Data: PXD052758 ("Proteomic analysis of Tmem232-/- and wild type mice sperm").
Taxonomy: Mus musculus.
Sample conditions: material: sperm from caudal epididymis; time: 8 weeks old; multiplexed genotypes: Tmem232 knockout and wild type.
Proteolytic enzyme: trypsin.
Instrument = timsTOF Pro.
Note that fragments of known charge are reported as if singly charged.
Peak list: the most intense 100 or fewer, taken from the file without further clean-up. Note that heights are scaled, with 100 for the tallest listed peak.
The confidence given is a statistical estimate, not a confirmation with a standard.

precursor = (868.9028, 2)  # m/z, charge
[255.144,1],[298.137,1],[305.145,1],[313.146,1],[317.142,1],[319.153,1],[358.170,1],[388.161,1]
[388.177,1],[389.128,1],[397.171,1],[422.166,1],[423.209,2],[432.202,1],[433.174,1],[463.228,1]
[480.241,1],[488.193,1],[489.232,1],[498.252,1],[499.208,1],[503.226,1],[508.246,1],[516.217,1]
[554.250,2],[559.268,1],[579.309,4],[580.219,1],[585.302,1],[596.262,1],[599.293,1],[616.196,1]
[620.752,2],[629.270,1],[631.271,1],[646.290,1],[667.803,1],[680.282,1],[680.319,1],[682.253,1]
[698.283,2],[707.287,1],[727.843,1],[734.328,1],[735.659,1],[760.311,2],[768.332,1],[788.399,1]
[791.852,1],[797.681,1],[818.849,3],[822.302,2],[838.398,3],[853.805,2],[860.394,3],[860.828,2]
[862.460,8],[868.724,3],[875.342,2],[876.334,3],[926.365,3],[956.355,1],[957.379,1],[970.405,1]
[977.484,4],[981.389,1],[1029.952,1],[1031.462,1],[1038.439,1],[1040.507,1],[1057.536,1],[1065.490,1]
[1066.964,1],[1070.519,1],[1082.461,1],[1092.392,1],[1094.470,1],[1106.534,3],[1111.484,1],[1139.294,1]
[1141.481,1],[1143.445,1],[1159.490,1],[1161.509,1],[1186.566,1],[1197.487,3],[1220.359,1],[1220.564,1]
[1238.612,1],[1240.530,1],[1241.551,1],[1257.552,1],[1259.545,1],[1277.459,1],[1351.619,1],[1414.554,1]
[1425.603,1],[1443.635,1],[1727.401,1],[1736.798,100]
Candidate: GKSDENEDPSVVGEFK (prob. 0.90)
Monoisotopic mass: 1735.7901 Da | Error: +0.6 ppm | Intensity explained: 16% | Bonds covered: 8 of 15 | Taxon: Mus musculus | Residues whose order the peaks leave open: G1-D4, P9-V11, G13-E14, F15-K16
Ions assigned: [(255.14, "b_3-H2O"), (388.18, "b_4"), (480.24, "y_4"), (499.21, "b_5-H2O"), (579.31, "y_5"), (629.27, "b_12++"), (631.27, "b_6"), (760.31, "b_7"), (860.39, "precursor-NH3++"), (862.46, "y_8"), (875.34, "b_8"), (977.48, "y_9"), (1106.53, "y_10"), (1220.56, "y_11"), (1240.53, "b_12-NH3"), (1257.55, "b_12"), (1425.60, "b_14-H2O"), (1443.64, "b_14")]